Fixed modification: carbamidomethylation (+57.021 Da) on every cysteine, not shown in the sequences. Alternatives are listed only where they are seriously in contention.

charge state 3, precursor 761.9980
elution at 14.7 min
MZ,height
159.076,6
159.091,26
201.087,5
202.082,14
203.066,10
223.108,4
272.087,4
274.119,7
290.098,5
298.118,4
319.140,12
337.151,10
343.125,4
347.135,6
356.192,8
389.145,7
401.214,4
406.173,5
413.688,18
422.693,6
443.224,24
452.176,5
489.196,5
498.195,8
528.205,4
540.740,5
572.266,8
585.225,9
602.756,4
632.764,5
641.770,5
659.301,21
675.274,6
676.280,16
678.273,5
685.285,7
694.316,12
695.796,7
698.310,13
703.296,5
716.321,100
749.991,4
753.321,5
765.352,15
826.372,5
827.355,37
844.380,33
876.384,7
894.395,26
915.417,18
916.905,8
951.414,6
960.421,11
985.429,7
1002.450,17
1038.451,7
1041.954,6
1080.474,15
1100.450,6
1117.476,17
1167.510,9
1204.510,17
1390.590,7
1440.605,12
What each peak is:
m/z 356.19: y3
m/z 443.22: y4
m/z 572.27: y5
m/z 659.30: y6
m/z 716.32: y7
m/z 844.38: y8
m/z 422.69: y8^2
m/z 915.42: y9
m/z 1002.45: y10
m/z 1117.48: y11
m/z 1204.51: y12
m/z 602.76: y12^2
m/z 1390.59: y13
m/z 695.80: y13^2
m/z 916.91: y16^2
m/z 960.42: y17^2
m/z 1041.95: y18^2
m/z 202.08: b3
m/z 452.18: b5
m/z 694.32: b6
m/z 765.35: b7
m/z 894.40: b8
m/z 1080.47: b9
m/z 540.74: b9^2
m/z 1167.51: b10
m/z 641.77: b11^2
m/z 685.29: b12^2
m/z 1440.61: b13
m/z 698.31: y7-H2O
m/z 826.37: y8-H2O
m/z 827.36: y8-NH3
m/z 413.69: y8-H2O^2
m/z 985.43: y10-NH3
m/z 1100.45: y11-NH3
m/z 951.41: y17-H2O^2
m/z 347.14: b4-H2O
m/z 876.38: b8-H2O
m/z 632.76: b11-H2O^2
m/z 676.28: b12-H2O^2
m/z 159.08: int SA
m/z 201.09: int AE
m/z 203.07: int SD
m/z 272.09: int SDS-H2O
m/z 274.12: int WS
m/z 290.10: int SDS
m/z 389.15: int WSD
m/z 401.21: int SK[GG]A
m/z 159.09: imm W
Leading candidate: GGSYSK[GG]AEWSDSAQGSESHSL - 99%
Mods: a diglycine remnant of ubiquitin on K6 | Mass error: +2.0 ppm | Share of listed intensity explained: 87% | Protein: HLA class I histocompatibility antigen, alpha chain E (HLA-E, P13747) | Location: 338-358 | Protein's organism: Homo sapiens | Order not shown by the fragments: G1-S3, H19-L21

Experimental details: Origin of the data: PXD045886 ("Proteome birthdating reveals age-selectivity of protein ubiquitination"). This sample is of Homo sapiens origin. Sample conditions: treatment: vehicle (DMSO). Proteins were proteolysed with trypsin. Mass spectrometer: Orbitrap Fusion Lumos. Fragmentation method: HCD.